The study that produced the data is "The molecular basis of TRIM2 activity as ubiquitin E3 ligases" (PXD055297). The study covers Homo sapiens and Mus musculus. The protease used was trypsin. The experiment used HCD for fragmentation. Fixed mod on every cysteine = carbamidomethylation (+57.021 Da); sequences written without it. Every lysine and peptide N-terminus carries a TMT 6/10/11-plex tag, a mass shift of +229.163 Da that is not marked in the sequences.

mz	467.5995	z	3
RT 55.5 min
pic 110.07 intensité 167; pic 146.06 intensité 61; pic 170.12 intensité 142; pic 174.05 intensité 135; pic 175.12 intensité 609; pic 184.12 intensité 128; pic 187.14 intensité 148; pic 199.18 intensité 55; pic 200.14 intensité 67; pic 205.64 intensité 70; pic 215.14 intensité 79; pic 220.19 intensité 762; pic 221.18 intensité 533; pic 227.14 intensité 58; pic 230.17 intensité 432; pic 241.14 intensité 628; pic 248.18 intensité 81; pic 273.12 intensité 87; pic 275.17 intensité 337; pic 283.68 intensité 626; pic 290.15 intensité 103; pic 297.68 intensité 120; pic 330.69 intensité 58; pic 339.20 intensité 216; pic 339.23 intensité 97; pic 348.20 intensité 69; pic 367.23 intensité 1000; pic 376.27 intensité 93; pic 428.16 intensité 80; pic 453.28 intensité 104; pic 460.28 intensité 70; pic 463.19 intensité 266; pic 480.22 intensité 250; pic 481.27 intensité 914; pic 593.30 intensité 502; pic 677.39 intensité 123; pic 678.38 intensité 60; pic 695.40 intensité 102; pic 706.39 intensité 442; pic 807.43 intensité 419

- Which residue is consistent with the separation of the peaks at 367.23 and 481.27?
  Observed 114.04, residue mass 114.04, matched to asparagine (N).

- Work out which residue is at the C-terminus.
  That is arginine (R).

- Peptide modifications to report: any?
  Yes. Reportable: oxidation to kynurenine on W7.

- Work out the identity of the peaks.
  175.12 y1 +R, 290.15 y2 +D, 480.22 y3 +W(+3.99), 593.30 y4 +L, 706.39 y5 +L, 807.43 y6 +T, 367.23 b1 +H, 184.12 b1^2+, 481.27 b2 +N, 241.14 b2^2+, 297.68 b3^2+ +I, 695.40 b4 +T, 348.20 b4^2+, 273.12 y2-17, 463.19 y3-17, 677.39 b4-18, 678.38 b4-17, 339.20 b4-18^2+, 339.23 a1, 453.28 a2, 187.14 internal IT-28, 215.14 internal IT, 110.07 Imm-H, 230.17 whole tag

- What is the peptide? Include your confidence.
  #1 HNITLLW(+3.99)DR - 0.90

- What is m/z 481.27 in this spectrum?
  m/z 481.27 corresponds to b2, i.e. the first 2 residues (HN), charge 1+.

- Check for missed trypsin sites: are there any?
  None.